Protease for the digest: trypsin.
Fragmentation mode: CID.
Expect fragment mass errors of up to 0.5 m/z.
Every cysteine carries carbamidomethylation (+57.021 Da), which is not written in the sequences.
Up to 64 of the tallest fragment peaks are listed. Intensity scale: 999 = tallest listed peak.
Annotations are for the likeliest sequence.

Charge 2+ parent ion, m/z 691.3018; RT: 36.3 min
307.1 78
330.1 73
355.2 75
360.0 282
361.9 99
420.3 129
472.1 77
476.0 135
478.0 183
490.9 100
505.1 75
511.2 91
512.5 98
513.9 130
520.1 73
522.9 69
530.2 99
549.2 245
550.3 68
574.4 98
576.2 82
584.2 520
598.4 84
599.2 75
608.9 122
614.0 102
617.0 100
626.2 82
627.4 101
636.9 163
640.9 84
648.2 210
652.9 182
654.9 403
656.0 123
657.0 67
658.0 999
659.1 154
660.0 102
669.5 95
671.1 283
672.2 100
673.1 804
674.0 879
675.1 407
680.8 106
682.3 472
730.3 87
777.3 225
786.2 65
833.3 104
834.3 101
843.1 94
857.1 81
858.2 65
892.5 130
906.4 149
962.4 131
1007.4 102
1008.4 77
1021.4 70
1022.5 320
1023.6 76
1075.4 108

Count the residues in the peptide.
Peptide length = 11 residues.

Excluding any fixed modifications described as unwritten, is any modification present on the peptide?
No, nothing to report.

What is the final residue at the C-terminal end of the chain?
Lysine, K.

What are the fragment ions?
mz,ion
584.2,y_9²⁺
682.3,parent-H2O²⁺
549.2,y_4
777.3,y_6
648.2,y_5
906.4,y_7
476.0,b_4
962.4,b_8
420.3,y_3
1075.4,b_9
833.3,b_7
1007.4,y_8
307.1,y_2
1008.4,y_8+i
550.3,y_4+i

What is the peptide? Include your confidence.
VDCTEEVELCK 0.99